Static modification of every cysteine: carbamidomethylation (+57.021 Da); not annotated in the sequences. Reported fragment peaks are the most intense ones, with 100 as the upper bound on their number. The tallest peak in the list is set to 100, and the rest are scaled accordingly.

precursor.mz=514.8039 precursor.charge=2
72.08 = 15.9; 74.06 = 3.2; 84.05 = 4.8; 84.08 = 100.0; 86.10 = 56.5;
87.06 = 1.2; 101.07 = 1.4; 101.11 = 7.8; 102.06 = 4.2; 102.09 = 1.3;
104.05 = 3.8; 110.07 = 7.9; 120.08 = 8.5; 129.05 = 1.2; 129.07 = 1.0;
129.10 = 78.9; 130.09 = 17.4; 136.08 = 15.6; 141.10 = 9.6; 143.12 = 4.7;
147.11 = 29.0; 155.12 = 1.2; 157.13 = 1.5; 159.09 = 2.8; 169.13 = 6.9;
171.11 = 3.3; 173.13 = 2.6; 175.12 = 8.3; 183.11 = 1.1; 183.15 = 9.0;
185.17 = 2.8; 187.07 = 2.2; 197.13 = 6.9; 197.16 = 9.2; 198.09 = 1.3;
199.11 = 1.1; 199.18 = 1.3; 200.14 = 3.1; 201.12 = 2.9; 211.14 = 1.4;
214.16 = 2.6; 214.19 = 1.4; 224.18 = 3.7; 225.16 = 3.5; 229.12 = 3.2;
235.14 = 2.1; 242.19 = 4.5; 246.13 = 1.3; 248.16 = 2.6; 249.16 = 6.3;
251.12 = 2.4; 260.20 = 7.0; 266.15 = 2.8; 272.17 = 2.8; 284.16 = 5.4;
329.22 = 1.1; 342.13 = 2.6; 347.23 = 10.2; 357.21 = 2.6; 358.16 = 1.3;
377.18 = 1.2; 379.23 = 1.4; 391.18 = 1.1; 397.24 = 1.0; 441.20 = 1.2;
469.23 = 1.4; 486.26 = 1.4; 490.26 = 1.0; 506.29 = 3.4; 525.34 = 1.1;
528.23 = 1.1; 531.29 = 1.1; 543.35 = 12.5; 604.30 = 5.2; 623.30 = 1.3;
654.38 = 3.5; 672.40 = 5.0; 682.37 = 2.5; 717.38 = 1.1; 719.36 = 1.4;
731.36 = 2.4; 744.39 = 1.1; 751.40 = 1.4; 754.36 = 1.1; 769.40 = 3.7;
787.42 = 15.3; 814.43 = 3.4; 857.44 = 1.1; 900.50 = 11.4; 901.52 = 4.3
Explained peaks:
y1 +K	147.11
y2 +L	260.20
y3 +S	347.23
y5 +PV	543.35
y6 +E	672.40
y7 +D	787.42
y8 +L	900.50
b2 +KL	242.19
b3 +D	357.21
b4 +E	486.26
b6 +PV	682.37
b7 +S	769.40
y1-H2O	129.10
y1-NH3	130.09
y5-H2O	525.34
y6-H2O	654.38
b2-H2O	224.18
b2-NH3	225.16
b4-NH3	469.23
b7-H2O	751.40
a1	101.11
a2	214.19
a3	329.22
precursor-NH3(2+)	506.29
int(PVS-H2O)	266.15
int(PVS)	284.16
int(DEP)	342.13
int(LDE)	358.16
int(PVSL)	397.24
int(DEPV)	441.20
imm(V)	72.08
imm(E-H2O)	84.05
imm(K-NH3)	84.08
imm(L/I)	86.10
imm(E)	102.06
Leading candidate: KLDEPVSLK (confidence 99%)
Monoisotopic mass: 1027.5914 Da
Mass error: +1.8 ppm
Explained intensity: 70%
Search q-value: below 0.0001

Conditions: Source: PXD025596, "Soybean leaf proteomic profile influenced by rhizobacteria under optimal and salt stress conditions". The sample originates from Glycine max. Sample conditions: material: leaf; setting: growth chamber, vermiculite; time: 28 days after planting. Protein cleavage by trypsin. Instrument = Q Exactive HF.